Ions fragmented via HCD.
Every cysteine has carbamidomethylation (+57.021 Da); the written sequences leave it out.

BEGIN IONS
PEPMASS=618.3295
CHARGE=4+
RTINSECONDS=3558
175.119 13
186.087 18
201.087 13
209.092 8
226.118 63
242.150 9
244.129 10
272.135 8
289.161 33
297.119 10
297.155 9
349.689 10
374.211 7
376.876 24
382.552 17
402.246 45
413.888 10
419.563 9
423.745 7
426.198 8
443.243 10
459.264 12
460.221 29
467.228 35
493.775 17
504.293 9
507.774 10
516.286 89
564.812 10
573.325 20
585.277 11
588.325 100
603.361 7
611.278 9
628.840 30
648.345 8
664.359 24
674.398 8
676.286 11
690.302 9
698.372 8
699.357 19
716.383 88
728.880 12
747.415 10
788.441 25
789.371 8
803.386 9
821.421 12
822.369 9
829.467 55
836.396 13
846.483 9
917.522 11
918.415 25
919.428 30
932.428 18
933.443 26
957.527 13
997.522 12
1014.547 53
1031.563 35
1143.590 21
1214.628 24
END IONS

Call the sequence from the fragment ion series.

The precursor sits at m/z 618.3295 with charge 4+, so the neutral mass is 2469.289 Da.

We read the y series from the C-terminus, starting from water plus a proton (19.018):
y1 175.119: +156.101 = R
y2 289.161: +114.042 = N
y3 402.246: +113.085 = L/I
y4 588.325: +186.079 = W
y5 716.383: +128.058 = Q
y6 829.467: +113.084 = L/I
y7 957.527: +128.060 = Q
y8 1014.547: +57.020 = G
y9 1143.590: +129.043 = E
y10 1214.628: +71.038 = A
From the last y ion to the whole peptide (MH+): 1255.67 = an unassigned stretch

From a start of one proton (1.007), the b ions read from the N-terminal end:
b2 244.129: +243.122 = a mass that would fit D + K, or R + S
b? 648.345: +404.216 = an unassigned stretch
b? 747.415: +99.070 = V
b? 846.483: +99.068 = V
b? 917.522: +71.039 = A
b? 1031.563: +114.041 = N

b 1031.563 plus y 1214.628 differs from the neutral mass plus two protons by 225.11 = a mass that would fit P + Q

Reading, N- to C-terminus: (243.122 Da)(404.216 Da)VVAN(225.11 Da)AEGQLQWLNR (unresolved stretches are given as masses). L stands for leucine or isoleucine, which have the same mass.

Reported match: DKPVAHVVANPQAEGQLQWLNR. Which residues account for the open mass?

The gap of 243.122 is DK, calculated 243.122.
The gap of 404.216 is PVAH, calculated 404.217.
The gap of 225.11 is PQ, calculated 225.111.
The whole peptide comes to 2469.288 Da, against 2469.289 measured.

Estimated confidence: 99%
Annotated peaks:
y1 175.119
y2 289.161
y3 402.246
y4 588.325
y5 716.383
y6 829.467
y7 957.527
y8 1014.547
y8++ 507.774
y9 1143.590
y10 1214.628
b2 244.129
b6 648.345
b7 747.415
b7++ 374.211
b8 846.483
b8++ 423.745
b9 917.522
b9++ 459.264
b10 1031.563
b10++ 516.286
b11++ 564.812
b11+++ 376.876
b12++ 628.840
b12+++ 419.563
b13++ 664.359
b13+++ 443.243
b14++ 728.880
b16++ 821.421
y2-NH3 272.135
y5-NH3 699.357
y8-NH3 997.522
b2-H2O 226.118
internal AN 186.087
internal AE 201.087
internal QL 242.150
internal PQA 297.155
internal PQAE 426.198
internal PVAHV 504.293
internal PVAHVV 603.361
internal PQAEGQ 611.278